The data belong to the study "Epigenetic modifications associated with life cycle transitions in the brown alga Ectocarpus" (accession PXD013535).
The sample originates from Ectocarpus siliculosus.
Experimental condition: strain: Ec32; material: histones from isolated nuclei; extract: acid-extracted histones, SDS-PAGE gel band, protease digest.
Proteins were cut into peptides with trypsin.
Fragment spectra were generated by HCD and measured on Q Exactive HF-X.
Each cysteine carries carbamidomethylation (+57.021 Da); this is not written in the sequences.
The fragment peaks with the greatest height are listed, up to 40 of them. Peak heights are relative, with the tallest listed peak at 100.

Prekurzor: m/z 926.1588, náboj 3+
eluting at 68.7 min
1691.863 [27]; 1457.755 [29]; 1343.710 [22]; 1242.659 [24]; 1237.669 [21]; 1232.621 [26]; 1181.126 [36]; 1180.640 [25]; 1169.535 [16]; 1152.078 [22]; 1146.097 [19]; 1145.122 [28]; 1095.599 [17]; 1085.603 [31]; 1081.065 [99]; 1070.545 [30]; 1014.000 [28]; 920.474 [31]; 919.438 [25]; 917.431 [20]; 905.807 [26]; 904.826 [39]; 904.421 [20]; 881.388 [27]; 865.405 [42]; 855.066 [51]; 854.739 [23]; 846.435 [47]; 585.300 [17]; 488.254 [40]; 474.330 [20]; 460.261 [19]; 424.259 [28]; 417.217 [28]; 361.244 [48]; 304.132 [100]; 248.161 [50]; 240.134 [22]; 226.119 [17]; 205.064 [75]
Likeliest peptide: GM[Oxidation]VLAKPGTITPHNTFESELYILTK
Match probability: 99%
Other candidates: none
Modifications: oxidation on M2; Molecular formula: C126H202N30O38S; Calculated mass: 2775.4517 Da; Error: +1.0 ppm; Explained intensity: 66%; Source protein: Elongation factor Tu, chloroplastic (tufA, D1J725); Position in protein: 300-324; Organism: Ectocarpus siliculosus; Measured neutral mass: 2775.455 Da; Order taken from the database: G1-M2, P7-T11, P12-H13, E17-E19, T24-K25
Labelled peaks: b3+ (304.132) | y19++ (1081.065) | b2+ (205.064) | y2+ (248.161) | y3+ (361.244) | y14++ (846.435) | b5+ (488.254) | prec-CH4SO+++ (904.826) | b11+ (1085.603) | b20++ (1070.545) | y12+ (1457.755) | b5-CH4SO+ (424.259) | b19++ (1014.000) | b4+ (417.217) | y14+ (1691.863) | y21++ (1180.640) | y10+ (1242.659) | b3-CH4SO+ (240.134) | b21++ (1152.078) | y11+ (1343.710) | y4+ (474.330) | a5+ (460.261) | y9+ (1095.599)